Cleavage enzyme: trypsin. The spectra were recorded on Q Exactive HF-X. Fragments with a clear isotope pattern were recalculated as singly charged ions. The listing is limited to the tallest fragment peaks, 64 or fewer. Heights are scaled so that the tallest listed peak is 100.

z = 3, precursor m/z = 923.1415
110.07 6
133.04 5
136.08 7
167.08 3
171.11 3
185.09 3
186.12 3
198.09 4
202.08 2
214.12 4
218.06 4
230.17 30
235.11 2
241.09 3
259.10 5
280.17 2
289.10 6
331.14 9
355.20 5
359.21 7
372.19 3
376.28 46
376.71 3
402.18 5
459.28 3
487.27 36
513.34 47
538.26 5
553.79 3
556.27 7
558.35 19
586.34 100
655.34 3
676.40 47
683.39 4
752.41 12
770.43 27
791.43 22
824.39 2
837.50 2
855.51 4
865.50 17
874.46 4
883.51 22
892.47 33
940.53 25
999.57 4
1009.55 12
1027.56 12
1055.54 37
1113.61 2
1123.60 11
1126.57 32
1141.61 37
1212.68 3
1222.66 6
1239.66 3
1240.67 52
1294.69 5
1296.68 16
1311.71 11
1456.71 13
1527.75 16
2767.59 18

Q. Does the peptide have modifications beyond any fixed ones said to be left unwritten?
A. Yes. Reportable: a TMT 6/10/11-plex tag on the N-terminus, carbamidomethylation on C12 and a TMT 6/10/11-plex tag on K21.

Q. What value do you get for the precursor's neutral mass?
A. That works out to 2766.403 Da: (m/z − 1.00728) × 3.

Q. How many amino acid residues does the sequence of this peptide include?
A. 21 residues long.

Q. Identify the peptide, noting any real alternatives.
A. (tmt)-EQVPSLGSNVAC(cam)GLAYTDYHK(tmt)
Probability correct: 0.99

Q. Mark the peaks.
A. 110.07 immonium H | 133.04 immonium C(cam) | 136.08 immonium Y | 167.08 int PS-H2O | 171.11 int LG | 185.09 int PS | 186.12 int NV-CO | 202.08 int SN | 214.12 int NV | 218.06 int C(cam)G | 230.17 intact tag | 235.11 int AY | 241.09 int GSN-H2O | 259.10 int GSN | 289.10 int AC(cam)G | 331.14 int VAC(cam) | 355.20 int PSLG | 359.21 b1 | 372.19 int LGSN | 376.28 y1 | 402.18 int AC(cam)GL | 459.28 a2 | 487.27 b2 | 513.34 y2 | 556.27 int PSLGSN | 558.35 a3 | 586.34 b3 | 676.40 y3 | 683.39 b4 | 752.41 b5-H2O | 770.43 b5 | 791.43 y4 | 855.51 a6 | 865.50 b6-H2O | 874.46 y5-H2O | 883.51 b6 | 892.47 y5 | 940.53 b7 | 999.57 a8 | 1009.55 b8-H2O | 1027.56 b8 | 1055.54 y6 | 1113.61 a9 | 1123.60 b9-H2O | 1126.57 y7 | 1141.61 b9 | 1212.68 a10 | 1222.66 b10-H2O | 1239.66 y8 | 1240.67 b10 | 1294.69 b11-NH3 | 1296.68 y9 | 1311.71 b11 | 1456.71 y10 | 1527.75 y11